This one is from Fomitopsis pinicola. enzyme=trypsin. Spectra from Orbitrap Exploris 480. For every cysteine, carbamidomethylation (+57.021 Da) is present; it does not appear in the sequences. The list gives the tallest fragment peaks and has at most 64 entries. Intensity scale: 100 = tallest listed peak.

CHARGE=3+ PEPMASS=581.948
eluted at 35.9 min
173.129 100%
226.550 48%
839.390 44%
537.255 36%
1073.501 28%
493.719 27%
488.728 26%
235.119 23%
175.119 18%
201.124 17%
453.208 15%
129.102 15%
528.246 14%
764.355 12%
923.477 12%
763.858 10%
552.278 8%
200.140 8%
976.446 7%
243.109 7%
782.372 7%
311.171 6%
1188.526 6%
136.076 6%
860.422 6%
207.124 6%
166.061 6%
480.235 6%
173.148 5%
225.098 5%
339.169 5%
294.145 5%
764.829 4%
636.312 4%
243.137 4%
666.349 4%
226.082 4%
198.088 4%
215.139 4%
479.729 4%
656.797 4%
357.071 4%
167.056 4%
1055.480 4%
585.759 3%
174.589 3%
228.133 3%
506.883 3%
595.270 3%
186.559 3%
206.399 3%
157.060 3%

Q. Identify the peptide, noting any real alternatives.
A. SLQNIDPHGTEYVDR
Match confidence: high, 98%

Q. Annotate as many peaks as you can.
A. [(175.119, "y_1"), (552.278, "y_4"), (782.372, "y_6"), (839.390, "y_7"), (976.446, "y_8"), (488.728, "y_8^2"), (1073.501, "y_9"), (537.255, "y_9^2"), (1188.526, "y_10"), (201.124, "b_2"), (764.355, "y_6-18"), (528.246, "y_9-18^2"), (585.759, "y_10-18^2"), (311.171, "b_3-18"), (173.129, "a_2"), (200.140, "internal NI-28"), (207.124, "internal PH-28"), (228.133, "internal NI"), (235.119, "internal PH"), (243.109, "internal QN"), (136.076, "immonium Y")]

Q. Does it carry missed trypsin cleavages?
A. It has none.

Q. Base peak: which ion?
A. m/z 173.129 is due to a_2, that is, the first 2 residues (SL), charge 1+, minus CO.